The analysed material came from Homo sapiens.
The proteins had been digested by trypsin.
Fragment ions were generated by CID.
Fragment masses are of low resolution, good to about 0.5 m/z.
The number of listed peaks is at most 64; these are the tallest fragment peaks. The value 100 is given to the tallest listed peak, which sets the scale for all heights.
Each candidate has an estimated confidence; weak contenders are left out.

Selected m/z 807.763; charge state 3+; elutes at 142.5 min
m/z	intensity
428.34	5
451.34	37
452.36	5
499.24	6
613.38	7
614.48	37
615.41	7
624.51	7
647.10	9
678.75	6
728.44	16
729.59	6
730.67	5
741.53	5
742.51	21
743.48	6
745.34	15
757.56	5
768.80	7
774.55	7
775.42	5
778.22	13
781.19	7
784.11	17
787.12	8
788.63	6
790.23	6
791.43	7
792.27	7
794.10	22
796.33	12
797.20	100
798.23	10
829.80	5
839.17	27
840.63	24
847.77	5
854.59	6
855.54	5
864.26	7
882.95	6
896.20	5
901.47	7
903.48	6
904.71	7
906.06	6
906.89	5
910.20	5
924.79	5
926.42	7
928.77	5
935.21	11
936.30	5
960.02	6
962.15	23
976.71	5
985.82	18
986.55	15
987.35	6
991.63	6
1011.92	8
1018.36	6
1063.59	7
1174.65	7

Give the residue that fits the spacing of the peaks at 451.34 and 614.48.
The step is 163.14; tyrosine (Y) has residue mass 163.06 and matches it.

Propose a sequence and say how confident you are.
1) DGNIVFVSENVTQYLQYK[TMTpro], probability 99%

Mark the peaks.
451.34 -> y_1 | 452.36 -> y_1 isotope | 499.24 -> b_5 | 614.48 -> y_2 | 615.41 -> y_2 isotope | 728.44 -> b_7-NH3 | 729.59 -> b_7-NH3 isotope | 742.51 -> y_3 | 743.48 -> y_3 isotope | 745.34 -> b_7 | 784.11 -> b_14 2+ | 839.17 -> y_11 2+ | 840.63 -> b_15 2+ | 962.15 -> y_13 2+ | 985.82 -> b_17 2+ | 1174.65 -> b_11

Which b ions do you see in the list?
b5, b7, b11, b14, b15 and b17.

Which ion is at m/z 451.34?
The peak at m/z 451.34 belongs to y_1, i.e. the last residue (K), charge 1+.

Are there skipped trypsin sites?
Count: 0.

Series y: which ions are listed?
y1, y2, y3, y11 and y13.